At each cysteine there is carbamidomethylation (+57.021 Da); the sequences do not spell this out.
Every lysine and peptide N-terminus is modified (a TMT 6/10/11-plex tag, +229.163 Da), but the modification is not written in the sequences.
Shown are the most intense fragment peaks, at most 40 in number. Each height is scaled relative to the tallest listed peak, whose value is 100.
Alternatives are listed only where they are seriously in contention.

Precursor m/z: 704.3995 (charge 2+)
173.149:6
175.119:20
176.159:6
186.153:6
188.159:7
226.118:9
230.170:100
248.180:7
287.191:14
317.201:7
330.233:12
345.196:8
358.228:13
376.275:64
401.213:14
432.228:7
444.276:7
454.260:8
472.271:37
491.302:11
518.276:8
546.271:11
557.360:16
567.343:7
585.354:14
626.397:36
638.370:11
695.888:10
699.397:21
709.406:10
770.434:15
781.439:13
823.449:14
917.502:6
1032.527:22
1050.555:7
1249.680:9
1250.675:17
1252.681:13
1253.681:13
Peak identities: 376.275 y1 +K; 491.302 y2 +D; 638.370 y3 +F; 709.406 y4 +A; 823.449 y5 +N; 287.191 b1 +G; 358.228 b2 +A; 472.271 b3 +N; 585.354 b4 +I; 699.397 b5 +N; 770.434 b6 +A; 917.502 b7 +F; 1032.527 b8 +D; 454.260 b3-H2O; 567.343 b4-H2O; 330.233 a2; 444.276 a3; 557.360 a4; 695.888 parent-NH3++; 230.170 tag ion
Putative IDs:
1. GANINAFDK	0.99
PTMs: only the fixed ones | Elemental formula: C57[13C]8H104N14[15N]2O18 | Precursor error: -5.6 ppm | Bonds covered: 8 of 8 | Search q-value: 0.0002 | Precursor neutral mass: 1406.784 Da | Order not fixed by the main ion series: none

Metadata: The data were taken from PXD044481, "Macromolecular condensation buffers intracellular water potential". Sample: Mus musculus. Recorded for this sample: material: primary lung fibroblasts; tmt channels: control, hypoosmotic, hyperosmotic, low temperature, high temperature (duplicates) mixed in one run. Peptides were generated by digestion with trypsin. Acquired on Q Exactive with HCD.